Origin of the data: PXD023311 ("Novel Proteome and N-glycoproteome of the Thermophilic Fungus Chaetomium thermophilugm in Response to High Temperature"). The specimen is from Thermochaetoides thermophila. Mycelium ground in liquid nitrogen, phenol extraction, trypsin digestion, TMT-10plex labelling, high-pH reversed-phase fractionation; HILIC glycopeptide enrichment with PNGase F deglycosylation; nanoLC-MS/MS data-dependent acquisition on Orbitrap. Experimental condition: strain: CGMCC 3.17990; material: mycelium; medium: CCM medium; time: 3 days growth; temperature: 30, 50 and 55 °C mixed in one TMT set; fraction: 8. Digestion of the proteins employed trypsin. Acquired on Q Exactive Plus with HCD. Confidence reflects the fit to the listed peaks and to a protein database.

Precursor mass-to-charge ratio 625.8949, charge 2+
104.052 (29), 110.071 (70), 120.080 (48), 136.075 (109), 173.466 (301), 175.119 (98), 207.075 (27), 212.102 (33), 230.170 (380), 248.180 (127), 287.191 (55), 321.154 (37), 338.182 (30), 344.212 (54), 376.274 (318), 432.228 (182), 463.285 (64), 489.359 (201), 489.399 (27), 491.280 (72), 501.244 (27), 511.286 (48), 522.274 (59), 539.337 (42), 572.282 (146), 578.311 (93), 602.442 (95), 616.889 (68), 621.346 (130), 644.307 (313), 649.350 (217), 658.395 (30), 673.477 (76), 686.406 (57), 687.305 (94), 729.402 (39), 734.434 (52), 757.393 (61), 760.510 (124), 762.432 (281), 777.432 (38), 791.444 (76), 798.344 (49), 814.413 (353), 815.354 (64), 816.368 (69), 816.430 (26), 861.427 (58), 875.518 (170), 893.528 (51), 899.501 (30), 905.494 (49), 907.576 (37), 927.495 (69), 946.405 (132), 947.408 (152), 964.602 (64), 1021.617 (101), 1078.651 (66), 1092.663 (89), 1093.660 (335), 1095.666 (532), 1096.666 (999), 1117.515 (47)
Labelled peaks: 376.27 y1, 489.36 y2, 602.44 y3, 673.48 y4, 760.51 y5, 907.58 y6, 964.60 y7, 287.19 b1, 344.21 b2, 491.28 b3, 578.31 b4, 649.35 b5, 762.43 b6, 875.52 b7, 463.29 a3, 734.43 a6, 616.89 precursor-H2O 2+, 120.08 imm F, 230.17 tag ion
Proposed peptides:
#1 (tmt)-GGFSAILK(tmt) 0.99
Modified residues: a TMT 6/10/11-plex tag on the N-terminus and a TMT 6/10/11-plex tag on K8 | Elemental formula: C53[13C]8H101N11[15N]2O14 | Theoretical neutral mass: 1249.7800 Da | Share of listed intensity explained: 31% | Backbone bonds with an ion: 7 of 7 | Measured neutral mass: 1249.775 Da